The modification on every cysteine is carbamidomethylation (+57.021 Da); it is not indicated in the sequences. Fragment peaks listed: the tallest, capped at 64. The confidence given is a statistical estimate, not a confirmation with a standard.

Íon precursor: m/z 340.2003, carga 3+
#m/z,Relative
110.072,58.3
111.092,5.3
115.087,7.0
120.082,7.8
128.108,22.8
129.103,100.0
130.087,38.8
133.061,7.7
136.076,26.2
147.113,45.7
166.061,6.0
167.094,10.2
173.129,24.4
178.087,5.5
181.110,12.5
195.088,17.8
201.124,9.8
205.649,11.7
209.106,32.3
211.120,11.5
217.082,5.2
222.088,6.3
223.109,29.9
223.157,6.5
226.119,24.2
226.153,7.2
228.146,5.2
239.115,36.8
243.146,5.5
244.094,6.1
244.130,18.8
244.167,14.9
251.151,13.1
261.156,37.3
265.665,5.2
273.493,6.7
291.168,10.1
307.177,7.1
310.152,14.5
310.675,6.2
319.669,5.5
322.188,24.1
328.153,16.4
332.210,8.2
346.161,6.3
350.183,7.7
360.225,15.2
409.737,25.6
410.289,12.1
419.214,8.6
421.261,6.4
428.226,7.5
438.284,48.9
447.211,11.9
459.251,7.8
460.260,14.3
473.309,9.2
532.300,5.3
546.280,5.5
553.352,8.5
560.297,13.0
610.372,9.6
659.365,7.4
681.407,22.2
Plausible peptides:
* VTHAHLVNK (almost certain, 99%)
Explained intensity: 52%; Cleavages seen: 8 of 8; Observed mass: 1017.579 Da
Peaks accounted for: immonium H (110.072) | y1-H2O (129.103) | y1-NH3 (130.087) | y1 (147.113) | a2 (173.129) | b2 (201.124) | y2-H2O (243.146) | y2-NH3 (244.130) | y2 (261.156) | y7^3+ (273.493) | y8^3+ (307.177) | int(THA) (310.152) | int(AHL) (322.188) | int(HAH) (346.161) | y3 (360.225) | y7^2+ (409.737) | b8-NH3^2+ (428.226) | int(THAH) (447.211) | int(HAHL) (459.251) | y8^2+ (460.260) | y4 (473.309) | b5 (546.280) | y5 (610.372) | b6 (659.365) | y6 (681.407)

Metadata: Taxon: Homo sapiens. Recorded for this sample: method: Q Exactive, LC-MS/MS. Fragmentation by HCD.